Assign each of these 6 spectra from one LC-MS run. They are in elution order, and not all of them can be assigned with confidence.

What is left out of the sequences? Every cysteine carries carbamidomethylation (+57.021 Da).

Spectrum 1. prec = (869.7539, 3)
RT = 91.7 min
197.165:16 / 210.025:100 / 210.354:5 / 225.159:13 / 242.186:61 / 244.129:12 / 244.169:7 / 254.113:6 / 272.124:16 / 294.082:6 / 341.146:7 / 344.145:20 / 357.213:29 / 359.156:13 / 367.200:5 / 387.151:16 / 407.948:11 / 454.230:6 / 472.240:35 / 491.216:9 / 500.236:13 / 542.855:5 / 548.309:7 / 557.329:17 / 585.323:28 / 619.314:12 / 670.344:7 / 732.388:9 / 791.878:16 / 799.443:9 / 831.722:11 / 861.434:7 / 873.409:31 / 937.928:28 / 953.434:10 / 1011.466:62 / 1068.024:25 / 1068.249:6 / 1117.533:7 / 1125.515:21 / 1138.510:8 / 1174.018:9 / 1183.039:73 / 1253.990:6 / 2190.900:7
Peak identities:
791.878	y14++
873.409	y15++ +Y
937.928	y16++ +E
1011.466	y17++ +F
1125.515	y19++ +DL
1183.039	y20++ +D
831.722	y21+++ +K
242.186	b2 +LK
357.213	b3 +D
472.240	b4 +D
585.323	b5 +L
732.388	b6 +F
861.434	b7 +E
1138.510	b20++
548.309	y4-NH3
953.434	y8-NH3
1174.018	y20-H2O++
225.159	b2-NH3
454.230	b4-H2O
557.329	a5
244.129	KD internal
344.145	DDL internal
359.156	KDD internal
491.216	DDLF internal
Suggested sequence: LKDDLFEYNEALNACGSTPHRR with an M+1 precursor (prob. 90%)
Organism: Leishmania tarentolae

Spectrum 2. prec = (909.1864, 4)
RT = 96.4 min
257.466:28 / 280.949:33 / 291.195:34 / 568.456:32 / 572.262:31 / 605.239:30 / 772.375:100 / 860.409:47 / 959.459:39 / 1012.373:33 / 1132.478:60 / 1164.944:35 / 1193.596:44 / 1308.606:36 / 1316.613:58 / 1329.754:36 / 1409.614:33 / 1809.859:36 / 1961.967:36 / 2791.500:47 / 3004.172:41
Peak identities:
572.262	y4
772.375	y6 +SI
1132.478	y9 +DNM
1316.613	y11 +AL
860.409	b10
959.459	b11 +V
Suggested sequence: RAMVSSGGGGVTSEHKQQNQLYALDNMSIEMHR with an M+2 precursor (prob. 55%)

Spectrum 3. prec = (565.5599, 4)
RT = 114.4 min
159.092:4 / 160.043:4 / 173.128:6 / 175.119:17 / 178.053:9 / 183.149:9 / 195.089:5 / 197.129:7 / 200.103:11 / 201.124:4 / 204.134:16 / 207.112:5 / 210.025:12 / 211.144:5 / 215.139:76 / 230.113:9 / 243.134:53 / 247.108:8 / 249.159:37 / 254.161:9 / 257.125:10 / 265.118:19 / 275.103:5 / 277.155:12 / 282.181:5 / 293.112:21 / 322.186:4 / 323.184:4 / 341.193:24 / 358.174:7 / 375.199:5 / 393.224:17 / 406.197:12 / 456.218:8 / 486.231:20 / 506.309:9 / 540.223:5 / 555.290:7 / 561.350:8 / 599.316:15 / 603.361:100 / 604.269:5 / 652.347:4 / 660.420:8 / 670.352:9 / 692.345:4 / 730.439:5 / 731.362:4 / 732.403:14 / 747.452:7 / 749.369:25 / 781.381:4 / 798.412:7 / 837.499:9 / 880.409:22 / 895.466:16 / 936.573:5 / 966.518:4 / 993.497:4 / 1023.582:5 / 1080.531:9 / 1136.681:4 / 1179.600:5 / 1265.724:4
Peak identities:
204.134	y2 +GK
341.193	y3 +H
456.218	y4 +D
555.290	y5 +V
692.345	y6 +H
749.369	y7 +G
880.409	y8 +M
993.497	y9 +I
1080.531	y10 +S
1179.600	y11 +V
243.134	b2 +IE
406.197	b3 +Y
1265.724	b11
323.184	y3-H2O
731.362	y7-H2O
215.139	a2
561.350	PRPPI internal
660.420	PRPPIV internal
Suggested sequence: IEYLPRPPIVSIMGHVDHGK with an M+1 precursor (prob. 99%)
Organism: Leishmania tarentolae

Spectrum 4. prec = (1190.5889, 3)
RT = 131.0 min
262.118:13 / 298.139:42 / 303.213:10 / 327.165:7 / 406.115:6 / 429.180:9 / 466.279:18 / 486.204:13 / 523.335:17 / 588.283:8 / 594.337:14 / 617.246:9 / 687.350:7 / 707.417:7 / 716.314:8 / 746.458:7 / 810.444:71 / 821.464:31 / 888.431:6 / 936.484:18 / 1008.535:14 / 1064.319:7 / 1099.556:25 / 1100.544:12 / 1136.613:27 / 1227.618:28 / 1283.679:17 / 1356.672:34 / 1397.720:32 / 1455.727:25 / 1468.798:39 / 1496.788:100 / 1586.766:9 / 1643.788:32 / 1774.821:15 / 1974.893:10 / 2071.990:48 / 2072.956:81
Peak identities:
303.213	y2 +KR
466.279	y3 +Y
594.337	y4 +Q
707.417	y5 +L
821.464	y6 +N
936.484	y7 +D
1099.556	y8 +Y
1227.618	y9 +Q
1356.672	y10 +E
1455.727	y11 +V
1586.766	y12 +M
1643.788	y13 +G
1774.821	y14 +M
1974.893	y16 +AE
2071.990	y17 +P
523.335	b5
810.444	b8 +GTE
1008.535	b10 +PT
1136.613	b11 +Q
1283.679	b12 +F
1397.720	b13 +N
1496.788	b14 +V
1468.798	a14
262.118	FN internal
298.139	PAE internal
327.165	PTQ internal
429.180	PAEM internal
486.204	PAEMG internal
588.283	PTQFN internal
617.246	PAEMGM internal
687.350	PTQFNV internal
Suggested sequence: RIGPVGTEPTQFNVPAEMGMVEQYDNLQYKR with an M+2 precursor (prob. 99%)
Organism: Leishmania tarentolae

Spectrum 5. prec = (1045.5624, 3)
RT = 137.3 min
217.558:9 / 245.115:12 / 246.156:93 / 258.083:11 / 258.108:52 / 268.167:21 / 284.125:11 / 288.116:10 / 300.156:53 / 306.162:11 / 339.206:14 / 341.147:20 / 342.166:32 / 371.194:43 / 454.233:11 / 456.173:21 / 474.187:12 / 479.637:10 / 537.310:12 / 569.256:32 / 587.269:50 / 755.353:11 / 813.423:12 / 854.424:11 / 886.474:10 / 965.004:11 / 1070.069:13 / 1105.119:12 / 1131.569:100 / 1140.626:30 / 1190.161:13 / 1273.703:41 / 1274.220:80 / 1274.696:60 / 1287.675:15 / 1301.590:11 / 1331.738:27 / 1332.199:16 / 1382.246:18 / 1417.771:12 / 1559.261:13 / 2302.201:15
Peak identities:
246.156	y2 +AR
1273.703	y24++
300.156	b3 +IGE
371.194	b4 +A
587.269	b6 +TD
755.353	b8 +PA
854.424	b9 +V
454.233	b5-H2O
569.256	b6-H2O
258.108	GEA internal
268.167	PAV internal
284.125	DPA internal
Suggested sequence: IGEATDPAVAAAVLLQNISPVRETVQQDAR with an M+2 precursor (prob. 45%); IGEATDPAVAAAVLLQN[Deamidated]ISPVRETVQQDAR with an M+1 precursor (prob. 5%)

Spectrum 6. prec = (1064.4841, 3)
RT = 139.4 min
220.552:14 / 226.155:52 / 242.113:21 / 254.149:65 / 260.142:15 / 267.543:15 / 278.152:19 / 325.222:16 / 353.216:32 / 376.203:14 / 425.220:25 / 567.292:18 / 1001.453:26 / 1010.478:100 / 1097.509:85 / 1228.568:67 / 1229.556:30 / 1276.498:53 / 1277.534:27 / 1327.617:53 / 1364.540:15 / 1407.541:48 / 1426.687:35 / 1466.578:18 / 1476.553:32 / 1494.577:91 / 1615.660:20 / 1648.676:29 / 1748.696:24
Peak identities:
278.152	y2 +MK
425.220	y3 +F
567.292	y5 +AA
1010.478	y9
1097.509	y10 +S
1327.617	y12 +VM
1426.687	y13 +V
260.142	y2-H2O
1001.453	b8-NH3
1276.498	b10-NH3
1407.541	b11-NH3
1494.577	b12-NH3
242.113	SPG internal
254.149	PGV internal
353.216	PGVV internal
Suggested sequence: QWAVRDDFCDMSPGVVVMSPSMQAAFMK with an M+1 precursor (prob. 90%)
Organism: Leishmania tarentolae

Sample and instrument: Species in the dataset: Leishmania tarentolae and Trypanosoma cruzi cruzi. The proteins had been digested by trypsin. The instrument in this experiment was Q Exactive; ions were fragmented by HCD.